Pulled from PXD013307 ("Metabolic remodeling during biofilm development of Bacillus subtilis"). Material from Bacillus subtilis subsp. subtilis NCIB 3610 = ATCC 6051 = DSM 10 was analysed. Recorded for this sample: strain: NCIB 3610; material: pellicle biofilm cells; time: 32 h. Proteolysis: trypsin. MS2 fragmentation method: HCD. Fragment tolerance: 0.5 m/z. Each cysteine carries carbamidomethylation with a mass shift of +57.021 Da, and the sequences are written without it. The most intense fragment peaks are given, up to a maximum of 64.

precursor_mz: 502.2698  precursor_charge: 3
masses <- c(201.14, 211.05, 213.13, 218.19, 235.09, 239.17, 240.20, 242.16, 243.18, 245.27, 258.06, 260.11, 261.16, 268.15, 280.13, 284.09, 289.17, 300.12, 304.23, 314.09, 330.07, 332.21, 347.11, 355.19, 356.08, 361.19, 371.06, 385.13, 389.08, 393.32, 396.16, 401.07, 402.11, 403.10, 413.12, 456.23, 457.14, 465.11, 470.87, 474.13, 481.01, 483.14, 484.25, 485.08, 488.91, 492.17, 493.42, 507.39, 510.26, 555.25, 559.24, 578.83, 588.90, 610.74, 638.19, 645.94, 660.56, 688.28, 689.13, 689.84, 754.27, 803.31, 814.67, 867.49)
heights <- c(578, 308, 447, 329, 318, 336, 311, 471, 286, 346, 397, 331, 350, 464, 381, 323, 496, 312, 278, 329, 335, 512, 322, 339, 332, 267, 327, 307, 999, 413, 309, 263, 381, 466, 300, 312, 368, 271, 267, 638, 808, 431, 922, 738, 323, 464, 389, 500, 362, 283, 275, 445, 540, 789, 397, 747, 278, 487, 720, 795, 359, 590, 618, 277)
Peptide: ASSFVPDIEAEVIK (confidence 90%)
Mods: none
Elemental formula: C68H109N15O23
Calculated mass: 1503.7821 Da
Mass error: +3.6 ppm
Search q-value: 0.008
Protein: Uncharacterized carboxylesterase nap (nap, P96688)
Location: 257-270
Protein's organism: Bacillus subtilis
Fragment assignments:
260.11,y2
401.07,y7^2
465.11,b9-H2O^2 or b9-NH3^2
492.17,b5
507.39,y9^2
559.24,y5
688.28,y6